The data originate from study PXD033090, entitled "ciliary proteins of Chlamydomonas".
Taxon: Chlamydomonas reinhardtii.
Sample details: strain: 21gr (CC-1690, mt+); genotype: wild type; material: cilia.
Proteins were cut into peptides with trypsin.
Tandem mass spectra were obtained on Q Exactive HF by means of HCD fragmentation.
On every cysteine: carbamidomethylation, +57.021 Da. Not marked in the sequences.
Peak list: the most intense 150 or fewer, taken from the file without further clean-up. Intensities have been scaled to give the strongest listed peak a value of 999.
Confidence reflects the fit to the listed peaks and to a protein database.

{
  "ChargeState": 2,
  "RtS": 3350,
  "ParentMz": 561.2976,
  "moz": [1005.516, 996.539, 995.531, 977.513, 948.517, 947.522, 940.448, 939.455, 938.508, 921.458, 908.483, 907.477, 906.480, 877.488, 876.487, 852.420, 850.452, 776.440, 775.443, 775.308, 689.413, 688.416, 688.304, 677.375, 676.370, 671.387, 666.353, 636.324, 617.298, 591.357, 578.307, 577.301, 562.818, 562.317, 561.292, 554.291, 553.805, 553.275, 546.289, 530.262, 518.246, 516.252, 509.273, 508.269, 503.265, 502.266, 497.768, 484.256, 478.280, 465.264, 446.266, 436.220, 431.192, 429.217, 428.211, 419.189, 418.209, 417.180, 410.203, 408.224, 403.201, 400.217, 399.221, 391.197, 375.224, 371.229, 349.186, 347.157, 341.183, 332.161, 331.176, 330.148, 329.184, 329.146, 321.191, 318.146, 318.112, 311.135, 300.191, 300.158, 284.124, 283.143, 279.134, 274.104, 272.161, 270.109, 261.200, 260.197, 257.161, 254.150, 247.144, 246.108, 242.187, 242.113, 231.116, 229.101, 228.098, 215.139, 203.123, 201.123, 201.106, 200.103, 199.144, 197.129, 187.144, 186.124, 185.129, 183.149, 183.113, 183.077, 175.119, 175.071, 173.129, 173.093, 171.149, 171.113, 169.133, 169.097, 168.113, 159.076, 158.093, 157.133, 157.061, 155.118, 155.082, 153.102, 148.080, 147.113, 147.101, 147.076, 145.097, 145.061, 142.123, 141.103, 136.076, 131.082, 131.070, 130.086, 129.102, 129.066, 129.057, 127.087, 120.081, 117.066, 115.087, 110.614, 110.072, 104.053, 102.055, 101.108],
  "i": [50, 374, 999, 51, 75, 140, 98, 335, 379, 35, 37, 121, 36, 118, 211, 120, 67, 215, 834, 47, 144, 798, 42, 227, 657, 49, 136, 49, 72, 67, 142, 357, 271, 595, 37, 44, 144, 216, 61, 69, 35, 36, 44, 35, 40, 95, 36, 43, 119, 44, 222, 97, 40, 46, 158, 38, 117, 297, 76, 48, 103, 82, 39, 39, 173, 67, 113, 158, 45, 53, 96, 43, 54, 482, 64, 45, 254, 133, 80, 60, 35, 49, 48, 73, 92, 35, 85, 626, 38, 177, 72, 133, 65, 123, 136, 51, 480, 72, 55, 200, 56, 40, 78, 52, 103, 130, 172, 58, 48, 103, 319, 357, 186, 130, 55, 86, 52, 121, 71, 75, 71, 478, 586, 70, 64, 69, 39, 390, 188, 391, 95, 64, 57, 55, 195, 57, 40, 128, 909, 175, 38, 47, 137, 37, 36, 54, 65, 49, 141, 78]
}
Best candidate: SSATVVMADIK
Estimated probability: 99%
Runners-up: none
Mods: none | Calculated mass: 1120.5798 Da | Precursor mass error: +0.7 ppm | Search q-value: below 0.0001 | Protein: FAS1 domain-containing protein (CHLRE_12g492600v5, A8JDR9) | Position in protein: 438-448 | Order taken from the database: none
Interpreted peaks: 101.108 [immonium K] | 104.053 [immonium M] | 129.102 [y1-H2O] | 130.086 [y1-NH3] | 147.076 [a2] | 147.113 [y1] | 148.080 [a2 isotope] | 157.061 [b2-H2O] | 175.071 [b2] | 228.098 [b3-H2O] | 229.101 [b3-H2O isotope] | 242.187 [y2-H2O] | 246.108 [b3] | 254.150 [ATV-H2O internal] | 260.197 [y2] | 261.200 [y2 isotope] | 272.161 [ATV internal] | 300.158 [ADI internal] | 300.191 [TVV internal] | 318.112 [MAD internal] | 329.146 [b4-H2O] | 330.148 [b4-H2O isotope] | 347.157 [b4] | 371.229 [ATVV internal] | 375.224 [y3] | 417.180 [VMAD internal] | 428.211 [b5-H2O] | 429.217 [b5-H2O isotope] | 446.266 [y4] | 465.264 [y9-H2O++] | 509.273 [y10-NH3++] | 577.301 [y5] | 578.307 [y5 isotope] | 676.370 [y6] | 677.375 [y6 isotope] | 775.443 [y7] | 776.440 [y7 isotope] | 876.487 [y8] | 877.488 [y8 isotope] | 947.522 [y9] | 948.517 [y9 isotope]